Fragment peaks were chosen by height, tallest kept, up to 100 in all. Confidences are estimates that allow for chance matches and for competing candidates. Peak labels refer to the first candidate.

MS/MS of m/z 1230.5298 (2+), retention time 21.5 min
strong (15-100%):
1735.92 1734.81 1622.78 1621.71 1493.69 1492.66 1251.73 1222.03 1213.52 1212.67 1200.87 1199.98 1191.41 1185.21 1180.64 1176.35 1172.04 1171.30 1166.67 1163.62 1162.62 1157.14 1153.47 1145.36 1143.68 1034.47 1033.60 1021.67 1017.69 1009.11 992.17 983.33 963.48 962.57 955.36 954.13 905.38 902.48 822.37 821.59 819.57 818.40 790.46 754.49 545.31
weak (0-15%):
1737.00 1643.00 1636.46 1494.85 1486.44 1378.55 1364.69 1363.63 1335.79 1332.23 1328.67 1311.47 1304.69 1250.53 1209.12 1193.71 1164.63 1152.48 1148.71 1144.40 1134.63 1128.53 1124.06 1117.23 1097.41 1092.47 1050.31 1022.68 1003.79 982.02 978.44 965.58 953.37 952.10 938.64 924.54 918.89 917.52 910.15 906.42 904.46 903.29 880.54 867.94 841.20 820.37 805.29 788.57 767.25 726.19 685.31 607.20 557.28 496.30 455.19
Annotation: 496.30 y4 | 557.28 b5 | 607.20 y5-H2O | 726.19 y6 | 790.46 a7 | 818.40 b7 | 905.38 b8 | 906.42 b8 M+1 | 1033.60 b9 | 1034.47 b9 M+1 | 1097.41 y9 | 1162.62 b10 | 1163.62 b10 M+1 | 1171.30 b20 2+ | 1363.63 b12 | 1492.66 b13 | 1493.69 b13 M+1 | 1621.71 b14 | 1622.78 b14 M+1 | 1734.81 b15 | 1735.92 b15 M+1
Best candidate: VARETTC(+57.02)SKESNEELTESC(+57.02)ET
Estimated confidence: 99%
PTMs: carbamidomethylation on C7 and carbamidomethylation on C19 | Molecular formula: C95H158N28O44S2 | Calculated mass: 2459.0428 Da | Intensity explained: 32% | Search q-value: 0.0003 | Taxon: Homo sapiens | Neutral mass: 2459.045 Da | Order not shown by the fragments: V1-T5, T6-C7, S11-N12, T16-E17, S18-E20

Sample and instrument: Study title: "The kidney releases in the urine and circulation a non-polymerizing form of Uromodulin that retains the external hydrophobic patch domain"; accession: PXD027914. The sample was sourced from Homo sapiens. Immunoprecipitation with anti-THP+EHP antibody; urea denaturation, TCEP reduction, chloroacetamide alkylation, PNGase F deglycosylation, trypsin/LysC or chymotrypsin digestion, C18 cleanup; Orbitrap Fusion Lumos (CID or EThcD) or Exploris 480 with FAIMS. Sample details: method: Orbitrap Fusion Lumos, chymotrypsin digest, CID. Digest: chymotrypsin. Dissociation method: CID. Expect fragment mass errors of up to 0.5 m/z.